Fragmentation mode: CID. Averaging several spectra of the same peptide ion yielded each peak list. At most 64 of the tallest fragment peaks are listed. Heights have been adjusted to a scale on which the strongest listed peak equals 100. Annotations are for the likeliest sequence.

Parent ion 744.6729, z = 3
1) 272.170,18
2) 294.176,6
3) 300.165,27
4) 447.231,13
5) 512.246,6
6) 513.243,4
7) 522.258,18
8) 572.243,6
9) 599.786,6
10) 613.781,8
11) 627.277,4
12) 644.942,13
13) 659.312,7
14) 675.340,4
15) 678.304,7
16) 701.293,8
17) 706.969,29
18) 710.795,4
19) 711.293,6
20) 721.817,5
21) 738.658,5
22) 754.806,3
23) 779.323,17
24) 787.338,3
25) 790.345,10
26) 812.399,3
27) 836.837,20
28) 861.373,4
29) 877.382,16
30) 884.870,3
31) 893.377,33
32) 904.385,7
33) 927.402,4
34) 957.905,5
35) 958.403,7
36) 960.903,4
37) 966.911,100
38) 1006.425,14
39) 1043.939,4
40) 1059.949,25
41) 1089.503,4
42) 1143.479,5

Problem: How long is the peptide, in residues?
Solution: Residues: 17.

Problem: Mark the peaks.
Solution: 272.170 -> a(2) | 294.176 -> y(2) | 300.165 -> b(2) | 447.231 -> b(3) | 512.246 -> y(4) | 513.243 -> int(FLDH) | 572.243 -> y(9)²⁺ | 613.781 -> b(9)²⁺ | 644.942 -> y(15)³⁺ | 659.312 -> y(5) | 675.340 -> b(5) | 678.304 -> b(10)²⁺ | 706.969 -> y(16)³⁺ | 710.795 -> y(11)²⁺ | 711.293 -> y(11)²⁺ 13C | 721.817 -> b(11)²⁺ | 738.658 -> parent-H2O³⁺ | 779.323 -> y(12)²⁺ | 787.338 -> b(12)²⁺ | 790.345 -> y(6) | 812.399 -> b(6) | 836.837 -> y(13)²⁺ | 877.382 -> y(7) | 884.870 -> y(14)-NH3²⁺ | 893.377 -> y(14)²⁺ | 904.385 -> b(14)²⁺ | 957.905 -> y(15)-H2O²⁺ | 958.403 -> y(15)-NH3²⁺ | 960.903 -> b(15)-H2O²⁺ | 966.911 -> y(15)²⁺ | 1006.425 -> y(8) | 1059.949 -> y(16)²⁺ | 1089.503 -> b(8) | 1143.479 -> y(9)

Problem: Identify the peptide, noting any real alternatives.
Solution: IWFLDHNYHESMFSMFK
Conf.: 0.99
Other possibilities: none close